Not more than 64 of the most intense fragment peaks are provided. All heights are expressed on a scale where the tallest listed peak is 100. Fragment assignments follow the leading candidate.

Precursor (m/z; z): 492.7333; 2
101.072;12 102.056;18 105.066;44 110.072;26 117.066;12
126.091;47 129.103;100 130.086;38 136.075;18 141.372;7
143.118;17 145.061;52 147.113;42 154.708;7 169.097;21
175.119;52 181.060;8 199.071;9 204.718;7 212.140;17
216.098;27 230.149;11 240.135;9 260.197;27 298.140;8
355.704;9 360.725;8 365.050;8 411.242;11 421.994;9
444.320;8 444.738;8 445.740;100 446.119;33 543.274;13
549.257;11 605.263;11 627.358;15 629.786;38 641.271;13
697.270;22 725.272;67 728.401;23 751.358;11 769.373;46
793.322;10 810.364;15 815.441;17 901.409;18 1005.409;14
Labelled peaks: 101.072 -> a1; 129.103 -> y1-H2O; 130.086 -> y1-NH3; 147.113 -> y1; 199.071 -> b2-NH3; 216.098 -> b2; 260.197 -> y2; 697.270 -> a5; 725.272 -> b5; 751.358 -> y5-H2O; 769.373 -> y5
Leading candidate: QSS(+79.97)RWIK
Match confidence: high, 95%
Modified residues: phosphorylation on S3
Chemical formula: C40H66N13O14P
Share of listed intensity explained: 34%
Stretches of unproven order: Q1-S2, S3-W5

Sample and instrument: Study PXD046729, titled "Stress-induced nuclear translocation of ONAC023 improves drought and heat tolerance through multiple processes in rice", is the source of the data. Sample from Oryza sativa. Recorded for this sample: strain: Zhonghua 11 (japonica); material: seedlings; extract: anti-FLAG immunoprecipitation, in-gel trypsin digest. Analysis was carried out on LTQ Orbitrap Velos.